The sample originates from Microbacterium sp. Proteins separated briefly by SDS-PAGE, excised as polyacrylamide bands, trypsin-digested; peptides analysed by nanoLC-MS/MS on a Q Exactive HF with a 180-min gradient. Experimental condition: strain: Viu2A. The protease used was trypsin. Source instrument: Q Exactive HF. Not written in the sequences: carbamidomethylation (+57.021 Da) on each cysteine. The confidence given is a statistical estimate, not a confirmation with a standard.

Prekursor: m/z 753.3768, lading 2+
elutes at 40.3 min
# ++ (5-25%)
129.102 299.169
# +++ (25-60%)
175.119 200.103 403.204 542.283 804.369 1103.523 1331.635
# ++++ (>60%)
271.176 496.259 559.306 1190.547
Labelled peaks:
559.306 y5
1190.547 y11-NH3
271.176 a4
496.259 y9^2+
804.369 y7-NH3
200.103 b3
175.119 y1
542.283 y5-NH3
1331.635 b14
1103.523 y10-NH3
403.204 y4
299.169 b4
Suggested sequence: AAGVSEAVFDRGGNR
Probability: 90%
Alternatives: none
PTMs: none | Monoisotopic mass: 1504.7383 Da | Matched intensity: 96% | Backbone bonds with an ion: 6 of 14 | Source protein: 50S ribosomal protein L18 (rplR, A0ACD4B450) | Measured neutral mass: 1504.739 Da | Residues the ladder does not order: A1-G3, S5-E6, A7-D10, G12-N14